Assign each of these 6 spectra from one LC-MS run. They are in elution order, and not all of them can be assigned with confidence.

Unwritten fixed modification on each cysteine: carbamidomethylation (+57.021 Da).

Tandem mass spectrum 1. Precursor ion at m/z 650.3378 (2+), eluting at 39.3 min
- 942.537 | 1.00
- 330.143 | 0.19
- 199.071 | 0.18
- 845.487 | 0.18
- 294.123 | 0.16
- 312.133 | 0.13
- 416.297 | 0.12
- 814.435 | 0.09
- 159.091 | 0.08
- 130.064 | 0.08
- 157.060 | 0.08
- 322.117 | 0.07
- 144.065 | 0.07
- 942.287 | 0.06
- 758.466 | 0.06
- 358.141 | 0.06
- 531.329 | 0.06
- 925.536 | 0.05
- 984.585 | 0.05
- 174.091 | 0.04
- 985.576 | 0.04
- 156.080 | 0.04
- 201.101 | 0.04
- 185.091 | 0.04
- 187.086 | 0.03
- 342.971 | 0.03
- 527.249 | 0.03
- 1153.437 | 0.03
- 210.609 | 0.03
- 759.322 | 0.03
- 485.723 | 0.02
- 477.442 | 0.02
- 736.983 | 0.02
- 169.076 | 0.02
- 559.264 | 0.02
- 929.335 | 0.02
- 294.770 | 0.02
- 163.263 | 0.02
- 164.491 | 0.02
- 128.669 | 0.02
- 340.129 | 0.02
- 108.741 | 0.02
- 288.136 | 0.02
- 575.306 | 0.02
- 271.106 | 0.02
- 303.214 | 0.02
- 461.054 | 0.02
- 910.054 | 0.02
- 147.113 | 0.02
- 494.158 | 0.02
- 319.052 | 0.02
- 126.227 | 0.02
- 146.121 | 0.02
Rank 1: (ac)-EWPSNLDLRK
Match confidence: secure
Could also be: none close
Monoisotopic mass: 1298.6619 Da
Backbone bonds with an ion: 7 of 9
Stretches of unproven order: E1-W2, N5-L6
Fragment assignments: 942.54 is y(8); 330.14 is a(2); 845.49 is y(7); 416.30 is y(3); 159.09 is W immonium; 144.07 is a(1); 758.47 is y(6); 358.14 is b(2); 531.33 is y(4); 185.09 is internal-PS; 527.25 is internal-PSNLD; 340.13 is b(2)-18; 303.21 is y(2); 147.11 is y(1)

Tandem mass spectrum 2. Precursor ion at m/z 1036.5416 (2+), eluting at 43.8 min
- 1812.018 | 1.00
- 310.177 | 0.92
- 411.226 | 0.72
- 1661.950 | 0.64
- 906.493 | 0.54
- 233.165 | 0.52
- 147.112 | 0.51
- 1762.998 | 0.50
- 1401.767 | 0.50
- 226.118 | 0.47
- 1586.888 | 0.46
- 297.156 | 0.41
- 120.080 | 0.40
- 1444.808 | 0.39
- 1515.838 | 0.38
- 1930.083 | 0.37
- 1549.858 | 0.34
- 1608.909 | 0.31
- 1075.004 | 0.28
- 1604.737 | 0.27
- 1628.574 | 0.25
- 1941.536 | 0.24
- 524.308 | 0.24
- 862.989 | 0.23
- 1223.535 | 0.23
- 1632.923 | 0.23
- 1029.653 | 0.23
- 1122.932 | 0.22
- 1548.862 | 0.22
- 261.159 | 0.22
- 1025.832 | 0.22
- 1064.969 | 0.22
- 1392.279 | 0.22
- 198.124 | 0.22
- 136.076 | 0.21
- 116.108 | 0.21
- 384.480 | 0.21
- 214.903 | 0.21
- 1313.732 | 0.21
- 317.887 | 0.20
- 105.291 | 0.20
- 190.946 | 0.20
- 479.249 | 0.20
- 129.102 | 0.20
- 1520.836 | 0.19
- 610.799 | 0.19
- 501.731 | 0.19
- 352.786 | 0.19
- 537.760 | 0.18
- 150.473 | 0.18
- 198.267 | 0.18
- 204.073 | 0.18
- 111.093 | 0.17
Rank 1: LFPQAAGQERYSSLLTYK
Match confidence: probable
Could also be: none close
Monoisotopic mass: 2071.0738 Da
Backbone bonds with an ion: 5 of 17
Stretches of unproven order: L1-F2, P3-L14
Fragment assignments: 310.18 is y(2); 411.23 is y(3); 233.17 is a(2); 147.11 is y(1); 297.16 is internal-PQA; 120.08 is F immonium; 524.31 is y(4); 261.16 is b(2); 136.08 is Y immonium; 129.10 is y(1)-18

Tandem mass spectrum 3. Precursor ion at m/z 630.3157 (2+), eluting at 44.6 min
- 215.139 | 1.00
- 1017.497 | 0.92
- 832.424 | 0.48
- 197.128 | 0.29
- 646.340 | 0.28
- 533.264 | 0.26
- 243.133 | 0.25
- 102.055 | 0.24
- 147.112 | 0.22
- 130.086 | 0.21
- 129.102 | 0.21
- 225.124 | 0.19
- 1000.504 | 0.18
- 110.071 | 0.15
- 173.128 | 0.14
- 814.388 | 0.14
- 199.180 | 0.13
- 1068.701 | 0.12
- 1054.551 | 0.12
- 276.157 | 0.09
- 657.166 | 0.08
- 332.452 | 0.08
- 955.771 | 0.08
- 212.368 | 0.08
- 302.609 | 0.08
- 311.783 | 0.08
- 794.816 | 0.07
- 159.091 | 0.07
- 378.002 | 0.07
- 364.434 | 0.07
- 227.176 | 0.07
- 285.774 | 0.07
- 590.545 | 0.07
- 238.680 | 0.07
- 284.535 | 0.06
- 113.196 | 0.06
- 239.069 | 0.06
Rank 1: (ac)-SLGQWLQEEK
Match confidence: secure
Could also be: none close
Monoisotopic mass: 1258.6194 Da
Backbone bonds with an ion: 6 of 9
Stretches of unproven order: S1-L2, G3-Q4, Q7-E8
Fragment assignments: 215.14 is a(2); 1017.50 is y(8); 832.42 is y(6); 646.34 is y(5); 533.26 is y(4); 243.13 is b(2); 102.06 is a(1); 147.11 is y(1); 130.09 is y(1)-17; 129.10 is y(1)-18; 225.12 is b(2)-18; 276.16 is y(2); 159.09 is W immonium

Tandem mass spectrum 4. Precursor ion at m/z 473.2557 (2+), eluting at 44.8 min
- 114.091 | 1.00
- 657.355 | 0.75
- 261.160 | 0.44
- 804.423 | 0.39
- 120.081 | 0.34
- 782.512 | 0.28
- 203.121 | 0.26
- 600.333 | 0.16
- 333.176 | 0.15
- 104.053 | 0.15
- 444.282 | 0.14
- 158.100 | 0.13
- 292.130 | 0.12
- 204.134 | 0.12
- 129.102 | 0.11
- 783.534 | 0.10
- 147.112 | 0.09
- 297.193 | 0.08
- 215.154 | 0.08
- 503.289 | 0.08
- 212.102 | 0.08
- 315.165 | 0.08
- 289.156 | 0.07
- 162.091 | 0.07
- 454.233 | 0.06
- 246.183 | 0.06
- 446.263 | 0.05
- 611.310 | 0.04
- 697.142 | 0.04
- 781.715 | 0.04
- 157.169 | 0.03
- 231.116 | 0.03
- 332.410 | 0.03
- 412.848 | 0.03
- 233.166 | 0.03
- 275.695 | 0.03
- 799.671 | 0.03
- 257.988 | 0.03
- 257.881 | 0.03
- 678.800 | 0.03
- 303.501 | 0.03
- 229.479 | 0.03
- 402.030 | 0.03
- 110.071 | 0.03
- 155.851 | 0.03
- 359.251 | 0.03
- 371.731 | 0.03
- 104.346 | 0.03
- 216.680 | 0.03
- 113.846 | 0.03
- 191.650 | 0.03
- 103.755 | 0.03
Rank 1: (ac)-VFGPGIEGK
Match confidence: secure
Could also be: none close
Monoisotopic mass: 944.4967 Da
Backbone bonds with an ion: 7 of 8
Stretches of unproven order: P4-G5
Fragment assignments: 114.09 is a(1); 657.36 is y(7); 261.16 is a(2); 804.42 is y(8); 120.08 is F immonium; 600.33 is y(6); 333.18 is y(3); 204.13 is y(2); 129.10 is y(1)-18; 147.11 is y(1); 212.10 is internal-GPG; 315.17 is y(3)-18; 289.16 is b(2); 446.26 is y(4)

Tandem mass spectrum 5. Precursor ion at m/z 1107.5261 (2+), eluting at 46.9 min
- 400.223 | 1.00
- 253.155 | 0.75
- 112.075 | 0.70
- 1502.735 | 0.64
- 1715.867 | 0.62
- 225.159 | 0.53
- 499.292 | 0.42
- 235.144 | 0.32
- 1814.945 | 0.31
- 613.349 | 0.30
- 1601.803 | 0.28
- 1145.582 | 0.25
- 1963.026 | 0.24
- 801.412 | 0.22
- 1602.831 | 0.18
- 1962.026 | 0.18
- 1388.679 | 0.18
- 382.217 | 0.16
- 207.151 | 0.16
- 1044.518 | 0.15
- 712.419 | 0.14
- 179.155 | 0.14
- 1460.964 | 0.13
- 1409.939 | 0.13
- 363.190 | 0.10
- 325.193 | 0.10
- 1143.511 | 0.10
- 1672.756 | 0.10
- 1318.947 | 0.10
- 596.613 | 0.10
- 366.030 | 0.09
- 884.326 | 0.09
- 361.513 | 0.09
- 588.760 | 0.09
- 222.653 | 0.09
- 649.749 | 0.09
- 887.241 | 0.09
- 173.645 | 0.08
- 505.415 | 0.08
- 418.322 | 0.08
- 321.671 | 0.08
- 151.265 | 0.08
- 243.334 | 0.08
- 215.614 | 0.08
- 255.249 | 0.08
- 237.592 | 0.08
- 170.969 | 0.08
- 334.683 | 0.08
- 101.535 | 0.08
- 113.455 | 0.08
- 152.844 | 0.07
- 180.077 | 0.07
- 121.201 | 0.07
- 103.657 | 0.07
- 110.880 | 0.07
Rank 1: (ac)-PLFVNVNDQTNEGIMHESK
Match confidence: uncertain
Could also be: none close
Fragment assignments: 400.22 is b(3); 253.16 is b(2); 112.08 is a(1); 225.16 is a(2); 499.29 is b(4); 235.14 is b(2)-18; 382.22 is b(3)-18; 363.19 is y(3)

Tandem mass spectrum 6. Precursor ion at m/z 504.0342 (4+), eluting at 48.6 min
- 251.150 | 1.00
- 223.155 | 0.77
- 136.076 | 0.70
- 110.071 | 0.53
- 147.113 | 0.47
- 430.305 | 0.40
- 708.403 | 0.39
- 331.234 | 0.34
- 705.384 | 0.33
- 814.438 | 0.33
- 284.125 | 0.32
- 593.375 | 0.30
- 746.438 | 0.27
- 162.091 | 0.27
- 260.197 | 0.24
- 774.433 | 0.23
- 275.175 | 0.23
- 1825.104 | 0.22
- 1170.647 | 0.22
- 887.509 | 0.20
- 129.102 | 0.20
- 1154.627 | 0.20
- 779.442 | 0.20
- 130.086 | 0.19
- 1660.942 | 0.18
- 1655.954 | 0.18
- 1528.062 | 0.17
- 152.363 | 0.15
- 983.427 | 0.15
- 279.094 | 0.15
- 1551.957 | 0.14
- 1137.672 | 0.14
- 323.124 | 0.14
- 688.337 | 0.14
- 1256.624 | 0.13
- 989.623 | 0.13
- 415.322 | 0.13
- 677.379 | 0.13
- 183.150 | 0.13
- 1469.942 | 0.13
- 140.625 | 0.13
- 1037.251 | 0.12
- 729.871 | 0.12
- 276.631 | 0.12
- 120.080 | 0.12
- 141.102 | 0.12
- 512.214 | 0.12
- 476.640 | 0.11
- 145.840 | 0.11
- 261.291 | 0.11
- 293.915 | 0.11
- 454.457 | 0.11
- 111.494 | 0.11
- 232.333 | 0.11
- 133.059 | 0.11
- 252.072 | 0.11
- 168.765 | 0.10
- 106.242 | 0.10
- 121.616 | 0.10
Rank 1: HLPTLDHPIIPADYVAIK
Match confidence: probable
Could also be: none close
Monoisotopic mass: 2012.1095 Da
Backbone bonds with an ion: 8 of 17
Stretches of unproven order: H1-L2, P3-P11
Fragment assignments: 251.15 is b(2); 223.16 is a(2); 136.08 is Y immonium; 110.07 is H immonium; 147.11 is y(1); 430.31 is y(4); 708.40 is y(6); 331.23 is y(3); 284.13 is internal-PAD; 593.38 is y(5); 260.20 is y(2); 774.43 is y(14)-17^2+; 129.10 is y(1)-18; 779.44 is y(7); 130.09 is y(1)-17

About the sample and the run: The sample was obtained from Homo sapiens. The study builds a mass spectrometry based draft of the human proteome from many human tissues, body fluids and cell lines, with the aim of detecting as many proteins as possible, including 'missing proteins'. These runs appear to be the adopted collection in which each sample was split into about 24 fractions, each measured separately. Digestion: trypsin. Precursors were fragmented using HCD.